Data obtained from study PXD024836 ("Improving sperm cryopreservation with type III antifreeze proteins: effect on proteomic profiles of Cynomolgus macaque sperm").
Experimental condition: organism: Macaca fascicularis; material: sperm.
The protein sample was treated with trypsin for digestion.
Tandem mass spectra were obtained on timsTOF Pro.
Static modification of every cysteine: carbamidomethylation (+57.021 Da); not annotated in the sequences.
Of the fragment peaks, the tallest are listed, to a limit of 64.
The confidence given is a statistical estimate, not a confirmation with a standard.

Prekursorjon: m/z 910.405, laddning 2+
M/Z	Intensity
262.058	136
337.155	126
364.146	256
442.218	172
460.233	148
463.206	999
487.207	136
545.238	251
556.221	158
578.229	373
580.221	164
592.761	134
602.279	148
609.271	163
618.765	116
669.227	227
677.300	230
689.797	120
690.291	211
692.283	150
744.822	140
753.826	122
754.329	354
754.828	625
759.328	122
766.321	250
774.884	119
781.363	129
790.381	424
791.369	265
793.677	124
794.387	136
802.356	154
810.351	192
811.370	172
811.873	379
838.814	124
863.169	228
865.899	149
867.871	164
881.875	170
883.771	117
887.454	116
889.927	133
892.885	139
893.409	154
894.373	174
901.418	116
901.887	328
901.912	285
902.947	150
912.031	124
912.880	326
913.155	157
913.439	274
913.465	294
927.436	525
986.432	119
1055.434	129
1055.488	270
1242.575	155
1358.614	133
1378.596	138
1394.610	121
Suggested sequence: AEIQYCQHLVDQCR
Assignment confidence: 99%
Bond coverage: 9 of 13
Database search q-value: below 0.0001
Precursor neutral mass: 1818.795 Da
Order taken from the database: A1-E2, Y5-C6, Q12-R14
Ion assignments: 463.206 = y3 | 927.436 = y7 | 790.381 = y6 | 578.229 = y4 | 901.887 = prec-NH3^2 | 1055.488 = y8 | 677.300 = y5 | 810.351 = y12^2 | 442.218 = b4 | 1242.575 = b10 | 865.899 = y13-H2O^2 | 744.822 = y11-H2O^2 | 1378.596 = y10 | 753.826 = y11^2 | 689.797 = y10^2 | 901.418 = prec-H2O^2